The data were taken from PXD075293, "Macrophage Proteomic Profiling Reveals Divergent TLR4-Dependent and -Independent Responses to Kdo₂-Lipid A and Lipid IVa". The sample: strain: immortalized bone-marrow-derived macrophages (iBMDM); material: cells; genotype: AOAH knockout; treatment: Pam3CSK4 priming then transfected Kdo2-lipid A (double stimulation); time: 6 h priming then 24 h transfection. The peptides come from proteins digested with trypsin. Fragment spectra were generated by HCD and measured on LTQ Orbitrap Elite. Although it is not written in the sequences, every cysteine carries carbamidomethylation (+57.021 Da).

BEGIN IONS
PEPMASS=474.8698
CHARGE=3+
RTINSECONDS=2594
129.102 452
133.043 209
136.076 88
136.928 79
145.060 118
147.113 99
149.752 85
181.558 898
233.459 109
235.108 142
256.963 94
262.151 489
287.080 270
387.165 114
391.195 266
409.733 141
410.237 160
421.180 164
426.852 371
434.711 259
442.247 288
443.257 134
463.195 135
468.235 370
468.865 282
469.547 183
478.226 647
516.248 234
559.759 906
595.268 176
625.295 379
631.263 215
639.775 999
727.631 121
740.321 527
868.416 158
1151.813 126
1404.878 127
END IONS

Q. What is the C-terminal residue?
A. It is arginine (R).

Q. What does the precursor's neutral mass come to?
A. Neutral mass: 1421.588 Da; formula: (m/z − 1.00728) × 3.

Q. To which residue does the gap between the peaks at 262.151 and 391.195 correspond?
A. Gap 129.044: glutamate (E), residue mass 129.043.

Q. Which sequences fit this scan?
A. {"GSCSYKDFSESR": 0.99}

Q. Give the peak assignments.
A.
- 639.775: y10(2+)
- 559.759: y9(2+)
- 478.226: y4
- 740.321: y6
- 262.151: y2
- 625.295: y5
- 426.852: y10(3+)
- 468.865: parent-H2O(3+)
- 287.080: b3-H2O
- 391.195: y3
- 434.711: y7(2+)
- 516.248: y8(2+)
- 631.263: y10-NH3(2+)
- 133.043: C(cam) immonium
- 868.416: y7
- 235.108: int. FS
- 145.060: b2
- 136.076: Y immonium